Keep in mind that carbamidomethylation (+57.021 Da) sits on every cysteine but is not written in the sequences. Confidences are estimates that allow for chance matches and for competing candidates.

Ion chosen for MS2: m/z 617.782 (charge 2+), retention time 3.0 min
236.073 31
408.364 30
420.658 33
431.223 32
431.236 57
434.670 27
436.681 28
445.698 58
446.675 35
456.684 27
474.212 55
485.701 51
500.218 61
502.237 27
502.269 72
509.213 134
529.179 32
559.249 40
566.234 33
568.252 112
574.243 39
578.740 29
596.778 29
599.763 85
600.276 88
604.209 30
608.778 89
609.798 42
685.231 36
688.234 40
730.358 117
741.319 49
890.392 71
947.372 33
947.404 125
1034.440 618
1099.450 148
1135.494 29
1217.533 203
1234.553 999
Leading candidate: VTSGCNNANAAR (confidence 0.99)
Modifications: only the fixed ones; Calculated mass: 1233.5520 Da; Backbone bonds with an ion: 7 of 11; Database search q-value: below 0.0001; Protein: Glycoside hydrolase family 2 sugar binding (Amuc_0290, B2UMS6); Protein's organism: Akkermansia muciniphila; Order not fixed by the main ion series: N9-R12
Interpreted peaks: 431.236 = y4 | 445.698 = y8^2 | 474.212 = y9^2 | 502.269 = y5 | 509.213 = y10-NH3^2 | 559.249 = y11-H2O^2 | 568.252 = y11^2 | 608.778 = parent-H2O^2 | 730.358 = y7 | 890.392 = y8 | 947.404 = y9 | 1034.440 = y10 | 1135.494 = y11 | 1234.553 = parent

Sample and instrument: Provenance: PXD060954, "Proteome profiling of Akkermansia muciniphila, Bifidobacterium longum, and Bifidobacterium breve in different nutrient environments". The sample analysed here came from Akkermansia muciniphila ATCC BAA-835. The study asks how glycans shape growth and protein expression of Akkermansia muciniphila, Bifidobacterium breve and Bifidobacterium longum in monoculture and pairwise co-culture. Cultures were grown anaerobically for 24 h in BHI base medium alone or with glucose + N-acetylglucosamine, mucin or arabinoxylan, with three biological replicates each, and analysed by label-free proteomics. The sample: strain: ATCC BAA-835; treatment: monoculture; medium: BHI base medium; material: cell pellet; time: 24 h. Peptides were produced with trypsin as the protease. The instrument used was timsTOF Pro.